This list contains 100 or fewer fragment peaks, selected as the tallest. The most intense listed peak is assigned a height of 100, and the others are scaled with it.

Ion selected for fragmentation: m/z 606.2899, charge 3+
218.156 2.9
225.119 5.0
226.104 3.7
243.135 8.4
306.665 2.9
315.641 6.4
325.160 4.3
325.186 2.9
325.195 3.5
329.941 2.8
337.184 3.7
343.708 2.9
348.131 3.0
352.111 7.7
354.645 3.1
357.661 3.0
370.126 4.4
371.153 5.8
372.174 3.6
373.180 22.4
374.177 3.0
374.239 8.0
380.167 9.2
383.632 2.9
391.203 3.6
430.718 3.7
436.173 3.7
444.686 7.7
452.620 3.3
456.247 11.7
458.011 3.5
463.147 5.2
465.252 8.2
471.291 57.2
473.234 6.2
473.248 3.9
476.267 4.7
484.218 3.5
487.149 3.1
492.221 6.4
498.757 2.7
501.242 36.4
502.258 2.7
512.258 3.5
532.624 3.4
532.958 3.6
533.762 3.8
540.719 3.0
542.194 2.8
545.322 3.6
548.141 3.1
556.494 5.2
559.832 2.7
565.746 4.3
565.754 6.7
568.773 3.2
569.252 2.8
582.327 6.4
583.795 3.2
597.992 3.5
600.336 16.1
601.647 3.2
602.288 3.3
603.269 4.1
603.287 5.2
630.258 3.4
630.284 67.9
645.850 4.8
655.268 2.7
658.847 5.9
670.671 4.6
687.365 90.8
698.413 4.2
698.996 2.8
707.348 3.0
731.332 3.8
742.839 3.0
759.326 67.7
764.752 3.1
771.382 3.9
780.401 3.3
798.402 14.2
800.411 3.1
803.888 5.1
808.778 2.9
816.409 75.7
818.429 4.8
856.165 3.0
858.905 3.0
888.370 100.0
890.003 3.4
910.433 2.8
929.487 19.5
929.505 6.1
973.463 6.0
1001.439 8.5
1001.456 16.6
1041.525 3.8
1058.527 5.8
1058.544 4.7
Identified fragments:
374.239	y4
471.291	y5
600.336	y6
687.365	y7
816.409	y8
929.487	y9
465.252	y9^2
1058.544	y10
373.180	b3
501.242	b4
630.284	b5
315.641	b5^2
759.326	b6
380.167	b6^2
888.370	b7
444.686	b7^2
1001.456	b8
565.754	b9^2
582.327	y6-H2O
798.402	y8-H2O
456.247	y9-H2O^2
1041.525	y10-NH3
484.218	b4-NH3
436.173	b7-NH3^2
492.221	b8-H2O^2
473.248	a4
602.288	a5
731.332	a6
973.463	a8
243.135	internal EL
325.186	internal PGVA
371.153	internal SEPG
372.174	internal EEL
Peptide: RSEQEEELESEPGVAK
Match probability: 99%
Formula: C74H121N21O32
Calculated monoisotopic mass: 1815.8487 Da
Precursor mass error: -0.4 ppm
Intensity explained: 74%
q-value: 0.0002
Organism: Mus musculus

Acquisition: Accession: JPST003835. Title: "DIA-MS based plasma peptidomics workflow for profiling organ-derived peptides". The sample comes from Mus musculus. Take into account that no protease digestion was applied to these peptides. The spectra were recorded on timsTOF HT.